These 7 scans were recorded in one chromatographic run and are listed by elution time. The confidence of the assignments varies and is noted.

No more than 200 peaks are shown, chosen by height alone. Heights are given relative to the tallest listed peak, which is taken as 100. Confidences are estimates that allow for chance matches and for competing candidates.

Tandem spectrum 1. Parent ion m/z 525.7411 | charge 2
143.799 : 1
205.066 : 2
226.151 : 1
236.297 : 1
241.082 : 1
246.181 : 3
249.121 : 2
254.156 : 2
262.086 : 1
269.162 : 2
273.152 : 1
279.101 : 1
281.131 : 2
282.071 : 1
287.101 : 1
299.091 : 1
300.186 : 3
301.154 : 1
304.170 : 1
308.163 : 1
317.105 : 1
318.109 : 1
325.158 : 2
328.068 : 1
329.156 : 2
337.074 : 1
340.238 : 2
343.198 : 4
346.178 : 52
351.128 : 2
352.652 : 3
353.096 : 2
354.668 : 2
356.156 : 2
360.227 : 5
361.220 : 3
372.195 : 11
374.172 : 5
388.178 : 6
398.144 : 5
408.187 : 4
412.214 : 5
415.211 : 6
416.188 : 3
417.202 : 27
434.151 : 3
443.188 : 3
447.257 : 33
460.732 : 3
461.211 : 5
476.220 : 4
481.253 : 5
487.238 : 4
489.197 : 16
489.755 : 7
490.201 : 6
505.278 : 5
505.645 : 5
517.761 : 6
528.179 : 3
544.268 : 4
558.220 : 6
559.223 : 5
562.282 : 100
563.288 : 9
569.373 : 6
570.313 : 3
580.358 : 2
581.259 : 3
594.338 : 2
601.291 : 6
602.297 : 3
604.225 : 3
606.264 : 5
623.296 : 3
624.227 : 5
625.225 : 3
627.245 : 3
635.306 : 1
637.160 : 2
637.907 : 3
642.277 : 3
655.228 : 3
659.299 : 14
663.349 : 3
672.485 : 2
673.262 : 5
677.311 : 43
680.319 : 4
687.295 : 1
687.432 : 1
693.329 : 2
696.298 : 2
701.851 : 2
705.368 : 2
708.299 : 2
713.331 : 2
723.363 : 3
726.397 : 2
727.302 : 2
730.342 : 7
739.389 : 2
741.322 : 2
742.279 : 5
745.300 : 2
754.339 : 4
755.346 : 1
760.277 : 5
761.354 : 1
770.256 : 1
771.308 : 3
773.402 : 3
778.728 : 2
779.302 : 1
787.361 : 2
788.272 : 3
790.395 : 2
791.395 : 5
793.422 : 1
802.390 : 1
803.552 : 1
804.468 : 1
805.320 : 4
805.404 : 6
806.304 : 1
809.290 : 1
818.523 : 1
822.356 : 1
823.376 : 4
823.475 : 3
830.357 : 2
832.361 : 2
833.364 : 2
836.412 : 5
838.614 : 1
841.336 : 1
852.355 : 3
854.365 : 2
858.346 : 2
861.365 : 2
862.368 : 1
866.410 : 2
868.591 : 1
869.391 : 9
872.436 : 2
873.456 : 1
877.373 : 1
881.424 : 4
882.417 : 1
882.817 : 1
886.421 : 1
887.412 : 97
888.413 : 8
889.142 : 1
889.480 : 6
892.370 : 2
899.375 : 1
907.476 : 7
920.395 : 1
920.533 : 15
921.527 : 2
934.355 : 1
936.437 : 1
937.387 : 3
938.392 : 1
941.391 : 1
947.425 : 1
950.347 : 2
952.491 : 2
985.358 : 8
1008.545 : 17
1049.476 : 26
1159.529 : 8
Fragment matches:
246.181: y2
360.227: y3
447.257: y4
562.282: y5
677.311: y6
790.395: y7
887.412: y8
374.172: b3
489.197: b4
604.225: b5
343.198: y3-NH3
544.268: y5-H2O
659.299: y6-H2O
788.272: b7-NH3
346.178: a3
490.201: b4 isotope
563.288: y5 isotope
888.413: y8 isotope
ID: YN[Ammonia-loss]IDDSNVK
Confidence: leaning

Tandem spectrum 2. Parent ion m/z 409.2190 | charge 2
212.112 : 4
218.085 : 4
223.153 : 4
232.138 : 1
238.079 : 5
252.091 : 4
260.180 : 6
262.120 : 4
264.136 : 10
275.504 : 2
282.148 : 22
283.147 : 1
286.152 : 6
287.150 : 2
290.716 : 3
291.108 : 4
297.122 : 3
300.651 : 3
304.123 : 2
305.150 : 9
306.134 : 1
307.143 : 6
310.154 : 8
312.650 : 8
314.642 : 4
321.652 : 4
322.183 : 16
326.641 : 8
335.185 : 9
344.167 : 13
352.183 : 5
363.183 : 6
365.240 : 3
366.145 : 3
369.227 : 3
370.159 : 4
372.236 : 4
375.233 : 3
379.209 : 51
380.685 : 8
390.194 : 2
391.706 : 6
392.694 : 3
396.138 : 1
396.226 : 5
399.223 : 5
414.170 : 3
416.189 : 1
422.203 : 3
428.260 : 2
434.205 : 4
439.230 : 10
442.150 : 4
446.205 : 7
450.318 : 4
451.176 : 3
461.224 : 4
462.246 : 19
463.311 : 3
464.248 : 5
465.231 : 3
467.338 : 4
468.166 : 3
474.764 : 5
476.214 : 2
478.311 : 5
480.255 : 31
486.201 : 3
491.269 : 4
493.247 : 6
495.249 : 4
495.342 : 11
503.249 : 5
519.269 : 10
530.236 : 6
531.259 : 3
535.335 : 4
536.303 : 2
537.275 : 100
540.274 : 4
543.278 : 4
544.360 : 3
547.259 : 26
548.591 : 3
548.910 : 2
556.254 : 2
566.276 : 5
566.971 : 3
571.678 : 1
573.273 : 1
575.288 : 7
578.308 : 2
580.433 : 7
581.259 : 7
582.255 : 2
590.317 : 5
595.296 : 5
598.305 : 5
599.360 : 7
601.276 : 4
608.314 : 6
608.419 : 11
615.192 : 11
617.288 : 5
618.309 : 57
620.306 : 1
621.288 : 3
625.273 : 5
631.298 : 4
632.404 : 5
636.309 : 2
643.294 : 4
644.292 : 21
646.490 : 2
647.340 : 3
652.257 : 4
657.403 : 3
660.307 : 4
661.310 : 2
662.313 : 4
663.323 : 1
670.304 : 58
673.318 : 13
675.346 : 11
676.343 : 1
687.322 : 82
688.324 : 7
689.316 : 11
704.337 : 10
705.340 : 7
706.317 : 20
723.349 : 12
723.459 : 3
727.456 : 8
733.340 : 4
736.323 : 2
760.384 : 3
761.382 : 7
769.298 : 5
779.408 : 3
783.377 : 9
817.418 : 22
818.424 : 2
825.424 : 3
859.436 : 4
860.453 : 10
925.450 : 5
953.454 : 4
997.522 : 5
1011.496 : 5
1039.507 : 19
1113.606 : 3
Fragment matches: no ion series assigned
ID: not identified

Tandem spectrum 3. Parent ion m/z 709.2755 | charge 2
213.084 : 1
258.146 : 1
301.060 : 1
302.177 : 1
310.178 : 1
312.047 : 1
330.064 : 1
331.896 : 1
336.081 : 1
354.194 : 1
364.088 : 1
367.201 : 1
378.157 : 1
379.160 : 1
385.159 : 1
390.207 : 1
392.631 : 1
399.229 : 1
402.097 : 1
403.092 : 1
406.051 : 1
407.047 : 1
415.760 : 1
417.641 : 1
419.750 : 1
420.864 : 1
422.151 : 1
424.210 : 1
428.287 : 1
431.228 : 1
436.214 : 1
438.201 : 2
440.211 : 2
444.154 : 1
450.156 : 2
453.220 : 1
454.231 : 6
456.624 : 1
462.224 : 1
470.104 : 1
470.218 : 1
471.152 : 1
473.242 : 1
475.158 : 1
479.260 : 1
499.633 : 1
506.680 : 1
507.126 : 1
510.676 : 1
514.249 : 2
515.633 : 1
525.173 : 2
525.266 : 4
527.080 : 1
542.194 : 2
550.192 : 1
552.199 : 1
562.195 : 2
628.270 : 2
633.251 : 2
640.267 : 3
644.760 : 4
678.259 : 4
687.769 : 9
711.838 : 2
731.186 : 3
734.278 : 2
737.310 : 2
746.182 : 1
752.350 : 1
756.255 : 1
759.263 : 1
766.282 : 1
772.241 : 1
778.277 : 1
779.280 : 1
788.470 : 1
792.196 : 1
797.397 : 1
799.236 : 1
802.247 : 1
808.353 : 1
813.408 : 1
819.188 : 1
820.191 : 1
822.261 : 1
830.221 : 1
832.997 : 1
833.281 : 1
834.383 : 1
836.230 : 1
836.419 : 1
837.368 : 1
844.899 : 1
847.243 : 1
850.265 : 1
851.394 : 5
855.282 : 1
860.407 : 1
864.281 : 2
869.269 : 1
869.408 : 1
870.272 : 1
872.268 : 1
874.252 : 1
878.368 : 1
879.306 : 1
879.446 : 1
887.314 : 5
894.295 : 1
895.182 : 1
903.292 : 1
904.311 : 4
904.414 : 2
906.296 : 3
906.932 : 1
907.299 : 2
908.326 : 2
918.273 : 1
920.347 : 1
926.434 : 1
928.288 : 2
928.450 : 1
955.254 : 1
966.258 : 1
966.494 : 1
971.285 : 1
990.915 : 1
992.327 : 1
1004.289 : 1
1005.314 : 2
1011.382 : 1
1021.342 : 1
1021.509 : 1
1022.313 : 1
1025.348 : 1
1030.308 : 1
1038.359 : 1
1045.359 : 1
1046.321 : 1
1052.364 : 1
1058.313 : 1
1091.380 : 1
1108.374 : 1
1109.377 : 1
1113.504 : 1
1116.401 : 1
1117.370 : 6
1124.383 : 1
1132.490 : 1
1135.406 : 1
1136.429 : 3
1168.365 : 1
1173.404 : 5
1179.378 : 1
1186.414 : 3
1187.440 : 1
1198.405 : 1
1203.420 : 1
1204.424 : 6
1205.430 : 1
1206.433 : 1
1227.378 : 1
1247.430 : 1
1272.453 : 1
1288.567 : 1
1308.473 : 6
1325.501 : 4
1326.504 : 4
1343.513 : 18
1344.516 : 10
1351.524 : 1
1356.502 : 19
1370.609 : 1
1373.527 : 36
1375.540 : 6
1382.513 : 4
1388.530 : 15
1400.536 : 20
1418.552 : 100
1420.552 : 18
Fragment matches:
310.178: y2
367.201: y3
454.231: y4
525.266: y5
904.311: y8
1116.401: y10
1203.420: y11
302.177: b3
399.229: b4
514.249: b5
1108.374: b11
436.214: y4-H2O
550.192: y10-NH3^2+
1109.377: b11 isotope
ID: TLSPDPNDASGYK with an iron(III) ion in place of three protons (+52.911 Da) (unlocalised)
Confidence: tentative

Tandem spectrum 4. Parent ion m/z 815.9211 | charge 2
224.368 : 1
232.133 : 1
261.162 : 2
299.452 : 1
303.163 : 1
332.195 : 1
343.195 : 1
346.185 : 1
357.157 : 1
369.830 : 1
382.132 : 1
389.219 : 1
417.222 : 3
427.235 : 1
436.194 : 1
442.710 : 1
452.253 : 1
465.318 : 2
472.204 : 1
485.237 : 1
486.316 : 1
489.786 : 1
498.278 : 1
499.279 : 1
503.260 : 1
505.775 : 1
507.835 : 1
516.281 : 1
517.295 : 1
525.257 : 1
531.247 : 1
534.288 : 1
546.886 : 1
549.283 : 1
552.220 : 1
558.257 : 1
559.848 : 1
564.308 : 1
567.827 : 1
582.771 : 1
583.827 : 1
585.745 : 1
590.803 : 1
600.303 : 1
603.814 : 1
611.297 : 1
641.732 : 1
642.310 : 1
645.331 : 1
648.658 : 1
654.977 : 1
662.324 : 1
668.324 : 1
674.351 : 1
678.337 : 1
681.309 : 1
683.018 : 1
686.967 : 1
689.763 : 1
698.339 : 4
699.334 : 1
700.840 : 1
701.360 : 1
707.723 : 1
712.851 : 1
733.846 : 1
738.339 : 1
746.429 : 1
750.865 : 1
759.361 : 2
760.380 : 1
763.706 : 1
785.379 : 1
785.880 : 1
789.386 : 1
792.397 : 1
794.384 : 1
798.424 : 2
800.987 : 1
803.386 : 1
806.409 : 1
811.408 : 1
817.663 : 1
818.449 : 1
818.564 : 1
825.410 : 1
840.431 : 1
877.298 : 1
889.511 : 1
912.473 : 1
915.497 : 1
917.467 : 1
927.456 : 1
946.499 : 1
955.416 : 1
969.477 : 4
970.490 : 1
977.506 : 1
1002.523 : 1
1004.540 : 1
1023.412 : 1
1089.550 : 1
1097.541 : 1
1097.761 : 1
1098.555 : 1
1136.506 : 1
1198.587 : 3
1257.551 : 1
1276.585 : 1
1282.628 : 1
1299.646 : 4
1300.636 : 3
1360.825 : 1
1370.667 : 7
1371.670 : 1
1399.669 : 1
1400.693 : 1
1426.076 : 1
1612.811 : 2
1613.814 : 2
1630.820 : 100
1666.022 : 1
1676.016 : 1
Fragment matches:
346.185: y3
417.222: y4
611.297: y5
698.339: y6
811.408: y7
912.473: y8
969.477: y9
1097.541: y10
549.283: y10^2+
1198.587: y11
1299.646: y12
1370.667: y13
261.162: b2
332.195: b3
534.288: b5
681.309: y6-NH3
794.384: y7-NH3
590.803: y11-H2O^2+
1282.628: y12-NH3
750.865: y14-NH3^2+
516.281: b5-H2O
645.331: b6-NH3
701.360: b7-H2O
803.386: b8-NH3
915.497: b9-H2O
1002.523: b10-H2O
1371.670: y13 isotope
ID: IFATTQGTLSH[Carbamidomethyl]ANGR
Confidence: fairly confident

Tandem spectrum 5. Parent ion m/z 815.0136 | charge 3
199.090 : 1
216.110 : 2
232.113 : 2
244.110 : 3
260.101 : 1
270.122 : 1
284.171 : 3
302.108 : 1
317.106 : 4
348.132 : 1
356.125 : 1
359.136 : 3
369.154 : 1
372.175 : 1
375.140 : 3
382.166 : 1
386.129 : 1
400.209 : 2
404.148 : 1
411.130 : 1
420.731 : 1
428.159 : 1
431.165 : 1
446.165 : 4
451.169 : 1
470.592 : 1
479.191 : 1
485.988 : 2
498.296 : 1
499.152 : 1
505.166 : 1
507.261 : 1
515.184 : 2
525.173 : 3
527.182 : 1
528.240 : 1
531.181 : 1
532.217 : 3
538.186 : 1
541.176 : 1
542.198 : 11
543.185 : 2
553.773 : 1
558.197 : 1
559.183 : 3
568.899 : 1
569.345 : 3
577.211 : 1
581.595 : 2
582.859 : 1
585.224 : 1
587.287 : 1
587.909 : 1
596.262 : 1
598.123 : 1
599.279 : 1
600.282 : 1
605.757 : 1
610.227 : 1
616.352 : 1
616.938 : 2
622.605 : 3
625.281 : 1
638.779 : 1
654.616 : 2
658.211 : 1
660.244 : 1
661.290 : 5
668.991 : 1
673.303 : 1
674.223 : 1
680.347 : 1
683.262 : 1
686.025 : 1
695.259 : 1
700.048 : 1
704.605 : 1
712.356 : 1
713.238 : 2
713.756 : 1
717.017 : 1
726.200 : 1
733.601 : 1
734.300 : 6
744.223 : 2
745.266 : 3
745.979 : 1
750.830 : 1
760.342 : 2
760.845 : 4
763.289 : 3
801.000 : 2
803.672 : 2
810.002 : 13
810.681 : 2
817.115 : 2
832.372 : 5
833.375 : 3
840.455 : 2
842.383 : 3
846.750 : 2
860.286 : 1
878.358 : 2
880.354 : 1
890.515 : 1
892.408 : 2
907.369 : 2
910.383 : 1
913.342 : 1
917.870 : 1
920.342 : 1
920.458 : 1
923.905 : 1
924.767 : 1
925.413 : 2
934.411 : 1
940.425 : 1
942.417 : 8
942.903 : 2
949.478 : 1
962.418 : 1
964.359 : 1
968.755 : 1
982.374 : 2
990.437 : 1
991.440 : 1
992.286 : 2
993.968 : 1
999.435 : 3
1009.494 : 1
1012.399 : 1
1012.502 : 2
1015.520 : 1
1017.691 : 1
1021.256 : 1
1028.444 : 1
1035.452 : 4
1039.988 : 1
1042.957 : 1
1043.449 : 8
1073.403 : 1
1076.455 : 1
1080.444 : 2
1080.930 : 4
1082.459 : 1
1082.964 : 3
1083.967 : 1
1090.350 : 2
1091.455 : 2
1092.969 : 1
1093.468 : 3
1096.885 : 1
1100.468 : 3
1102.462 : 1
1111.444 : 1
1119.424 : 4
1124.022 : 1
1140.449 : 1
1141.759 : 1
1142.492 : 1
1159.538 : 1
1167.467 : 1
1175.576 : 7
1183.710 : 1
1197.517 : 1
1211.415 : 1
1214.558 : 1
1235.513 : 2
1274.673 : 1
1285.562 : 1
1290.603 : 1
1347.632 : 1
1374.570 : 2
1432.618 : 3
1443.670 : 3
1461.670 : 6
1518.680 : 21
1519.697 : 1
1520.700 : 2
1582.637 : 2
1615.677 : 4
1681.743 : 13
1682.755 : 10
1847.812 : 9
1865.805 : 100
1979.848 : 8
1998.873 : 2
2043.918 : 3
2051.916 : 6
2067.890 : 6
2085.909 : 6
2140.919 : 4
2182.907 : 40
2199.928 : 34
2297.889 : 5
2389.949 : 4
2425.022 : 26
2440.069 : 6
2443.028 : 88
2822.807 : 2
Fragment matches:
284.171: y2
528.240: y4
599.279: y5
712.356: y6
840.455: y7
420.731: y7^2+
1012.502: y9
1175.576: y10
1290.603: y11
1461.670: y13
1518.680: y14
1681.743: y15
942.417: y16^2+
999.435: y17^2+
1042.957: y18^2+
2199.928: y19
1100.468: y19^2+
244.110: b2
359.136: b3
446.165: b4
982.374: b8
1080.444: b19^2+
382.166: y3-NH3
1443.670: y13-H2O
750.830: y14-H2O^2+
832.372: y15-H2O^2+
1865.805: y16-H2O
1979.848: y17-H2O
990.437: y17-H2O^2+
2067.890: y18-NH3
2182.907: y19-NH3
1091.455: y19-H2O^2+
428.159: b4-H2O
542.198: b5-H2O
543.185: b5-NH3
745.266: b6-NH3
964.359: b8-H2O
1140.449: b20-NH3^2+
216.110: a2
2443.028: parent
600.282: y5 isotope
1682.755: y15 isotope
ID: GWDSNW[Oxidation]YGGNDYGDKLAEDHK
Confidence: fairly confident

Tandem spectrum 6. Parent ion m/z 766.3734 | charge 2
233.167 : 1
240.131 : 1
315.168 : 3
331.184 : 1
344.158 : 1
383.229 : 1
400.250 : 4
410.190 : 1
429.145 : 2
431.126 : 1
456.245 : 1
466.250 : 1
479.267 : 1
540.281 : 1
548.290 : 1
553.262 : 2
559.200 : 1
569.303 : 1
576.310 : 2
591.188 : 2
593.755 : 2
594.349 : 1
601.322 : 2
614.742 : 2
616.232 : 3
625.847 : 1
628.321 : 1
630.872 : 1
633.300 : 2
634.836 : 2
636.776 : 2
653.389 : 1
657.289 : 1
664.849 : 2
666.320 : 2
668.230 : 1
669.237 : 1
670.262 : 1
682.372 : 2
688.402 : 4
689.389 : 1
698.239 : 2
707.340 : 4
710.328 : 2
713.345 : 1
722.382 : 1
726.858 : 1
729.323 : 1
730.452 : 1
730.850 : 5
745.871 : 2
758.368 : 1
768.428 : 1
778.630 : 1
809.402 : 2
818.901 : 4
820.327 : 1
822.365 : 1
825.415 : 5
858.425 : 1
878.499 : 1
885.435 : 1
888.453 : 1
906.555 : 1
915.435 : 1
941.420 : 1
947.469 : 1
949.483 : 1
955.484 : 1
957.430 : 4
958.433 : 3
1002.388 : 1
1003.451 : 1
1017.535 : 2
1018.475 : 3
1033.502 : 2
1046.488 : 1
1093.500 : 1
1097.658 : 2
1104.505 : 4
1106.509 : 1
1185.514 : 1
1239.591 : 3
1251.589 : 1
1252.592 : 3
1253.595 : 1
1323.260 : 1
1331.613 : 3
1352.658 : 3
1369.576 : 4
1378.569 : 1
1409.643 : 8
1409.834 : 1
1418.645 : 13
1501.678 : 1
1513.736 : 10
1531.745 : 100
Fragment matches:
616.232: y5
729.323: y6
957.430: y8
1104.505: y9
1331.613: y11
666.320: y11^2+
1418.645: y12
315.168: b3
688.402: b6
1531.745: parent
958.433: y8 isotope
ID: LSNIFIDLGC[Carbamidomethyl]ETK plus a sodium ion in place of a proton (+21.982 Da), site not determined
Confidence: tentative

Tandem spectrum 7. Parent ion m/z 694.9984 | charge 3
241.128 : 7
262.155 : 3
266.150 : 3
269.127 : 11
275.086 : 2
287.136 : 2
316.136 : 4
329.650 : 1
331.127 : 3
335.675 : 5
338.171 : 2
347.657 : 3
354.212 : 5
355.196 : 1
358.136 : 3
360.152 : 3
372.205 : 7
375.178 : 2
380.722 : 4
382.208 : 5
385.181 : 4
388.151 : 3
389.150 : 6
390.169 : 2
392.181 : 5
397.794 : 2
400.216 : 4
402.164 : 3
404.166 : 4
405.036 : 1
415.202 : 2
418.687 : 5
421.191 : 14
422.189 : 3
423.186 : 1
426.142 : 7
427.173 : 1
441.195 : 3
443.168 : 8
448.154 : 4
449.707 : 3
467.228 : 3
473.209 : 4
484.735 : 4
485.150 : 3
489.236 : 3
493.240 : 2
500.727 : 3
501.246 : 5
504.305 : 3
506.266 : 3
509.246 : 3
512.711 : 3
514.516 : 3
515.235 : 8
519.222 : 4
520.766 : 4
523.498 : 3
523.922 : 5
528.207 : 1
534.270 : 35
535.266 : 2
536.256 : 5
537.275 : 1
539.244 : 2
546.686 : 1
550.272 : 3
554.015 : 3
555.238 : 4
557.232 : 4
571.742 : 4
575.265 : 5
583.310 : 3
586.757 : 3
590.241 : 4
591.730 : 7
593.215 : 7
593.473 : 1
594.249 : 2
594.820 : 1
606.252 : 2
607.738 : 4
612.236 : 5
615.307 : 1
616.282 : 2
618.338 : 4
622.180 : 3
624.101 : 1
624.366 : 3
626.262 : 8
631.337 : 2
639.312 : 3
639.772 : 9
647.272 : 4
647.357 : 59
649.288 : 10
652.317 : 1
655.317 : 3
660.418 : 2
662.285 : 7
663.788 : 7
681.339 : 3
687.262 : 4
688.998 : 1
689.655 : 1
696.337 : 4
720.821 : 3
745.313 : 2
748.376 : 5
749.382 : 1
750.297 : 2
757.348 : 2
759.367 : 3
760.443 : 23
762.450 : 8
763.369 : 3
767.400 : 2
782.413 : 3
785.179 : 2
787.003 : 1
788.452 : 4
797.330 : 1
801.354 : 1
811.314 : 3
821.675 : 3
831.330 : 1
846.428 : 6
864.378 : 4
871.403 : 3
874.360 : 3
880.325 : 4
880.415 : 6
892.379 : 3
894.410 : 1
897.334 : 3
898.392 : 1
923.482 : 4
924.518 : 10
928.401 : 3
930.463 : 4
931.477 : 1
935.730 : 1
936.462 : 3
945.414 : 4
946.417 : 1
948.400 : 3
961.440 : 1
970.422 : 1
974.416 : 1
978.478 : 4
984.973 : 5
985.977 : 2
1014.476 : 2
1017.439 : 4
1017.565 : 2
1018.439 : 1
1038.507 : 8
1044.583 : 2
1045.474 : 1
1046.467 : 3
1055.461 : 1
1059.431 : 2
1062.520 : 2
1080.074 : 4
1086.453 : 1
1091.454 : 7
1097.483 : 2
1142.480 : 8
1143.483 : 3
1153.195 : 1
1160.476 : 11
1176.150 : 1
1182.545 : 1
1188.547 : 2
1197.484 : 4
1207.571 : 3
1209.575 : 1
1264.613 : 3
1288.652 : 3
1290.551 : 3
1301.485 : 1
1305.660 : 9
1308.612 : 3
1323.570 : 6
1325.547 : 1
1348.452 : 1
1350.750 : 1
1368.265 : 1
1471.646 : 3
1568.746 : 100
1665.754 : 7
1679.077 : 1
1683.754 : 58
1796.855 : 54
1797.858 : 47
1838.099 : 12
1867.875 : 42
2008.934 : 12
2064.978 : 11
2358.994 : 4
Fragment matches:
421.191: y3
534.270: y4
647.357: y5
760.443: y6
380.722: y6^2+
1207.571: y9
1308.612: y10
1568.746: y12
1683.754: y13
1796.855: y14
1867.875: y15
984.973: y16^2+
287.136: b4
400.216: b5
1160.476: b11
1323.570: b12
404.166: y3-NH3
372.205: y6-NH3^2+
1665.754: y13-H2O
2008.934: y17-NH3
269.127: b4-H2O
382.208: b5-H2O
757.348: b8-H2O
1142.480: b11-H2O
688.998: parent-H2O^3+
489.236: internal-LDPY
501.246: internal-LLC[Carbamidomethyl]N
1143.483: b11-H2O isotope
1797.858: y14 isotope
ID: GGTALDPYTFDYLLLC[Carbamidomethyl]NK with a sodium ion in place of a proton (+21.982 Da); the site is not settled
Confidence: fairly confident

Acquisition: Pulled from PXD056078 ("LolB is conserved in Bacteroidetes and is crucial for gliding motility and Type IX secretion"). The sample derives from Flavobacterium johnsoniae. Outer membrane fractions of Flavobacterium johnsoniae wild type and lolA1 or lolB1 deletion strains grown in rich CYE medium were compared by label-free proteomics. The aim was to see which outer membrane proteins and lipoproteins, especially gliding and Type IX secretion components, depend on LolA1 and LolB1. Cleavage enzyme: trypsin. Instrument used: timsTOF Pro.